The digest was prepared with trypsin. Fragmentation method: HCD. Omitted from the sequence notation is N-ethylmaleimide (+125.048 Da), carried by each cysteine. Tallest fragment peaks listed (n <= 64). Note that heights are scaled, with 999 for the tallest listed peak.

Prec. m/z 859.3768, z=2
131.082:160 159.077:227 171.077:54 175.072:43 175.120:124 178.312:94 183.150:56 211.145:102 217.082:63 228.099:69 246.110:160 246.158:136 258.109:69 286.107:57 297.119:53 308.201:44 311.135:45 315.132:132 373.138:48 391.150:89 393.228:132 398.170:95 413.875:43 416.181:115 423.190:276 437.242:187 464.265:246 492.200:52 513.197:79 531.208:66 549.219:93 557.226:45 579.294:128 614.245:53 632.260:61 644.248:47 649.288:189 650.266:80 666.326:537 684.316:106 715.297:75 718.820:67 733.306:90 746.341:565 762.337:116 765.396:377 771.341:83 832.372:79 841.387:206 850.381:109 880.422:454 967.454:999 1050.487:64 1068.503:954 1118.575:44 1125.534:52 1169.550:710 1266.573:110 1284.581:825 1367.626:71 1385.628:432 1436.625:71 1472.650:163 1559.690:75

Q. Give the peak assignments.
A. 175.120 = y1, 246.158 = y2, 393.228 = y3, 464.265 = y4, 579.294 = y5, 666.326 = y6, 765.396 = y7, 880.422 = y8, 967.454 = y9, 1068.503 = y10, 1169.550 = y11, 1284.581 = y12, 1385.628 = y13, 1472.650 = y14, 1559.690 = y15, 159.077 = b2, 246.110 = b3, 549.219 = b6, 650.266 = b7, 1050.487 = y10-H2O, 1266.573 = y12-H2O, 1367.626 = y13-H2O, 684.316 = y13-H2O²⁺, 771.341 = y15-H2O²⁺, 228.099 = b3-H2O, 315.132 = b4-H2O, 416.181 = b5-H2O, 531.208 = b6-H2O, 632.260 = b7-H2O, 733.306 = b8-H2O, 131.082 = a2, 850.381 = precursor-H2O²⁺, 175.072 = SS internal, 217.082 = TD internal, 391.150 = SSTD internal

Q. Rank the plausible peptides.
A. {"SASSTDTTSDVSDAFAR": "99%"}

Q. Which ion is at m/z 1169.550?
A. The peak at m/z 1169.550 is assigned to y11, which represents the last 11 residues (TTSDVSDAFAR), charge 1+.

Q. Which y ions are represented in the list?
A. y1, y2, y3, y4, y5, y6, y7, y8, y9, y10, y11, y12, y13, y14 and y15.

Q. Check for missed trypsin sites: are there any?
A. No, none.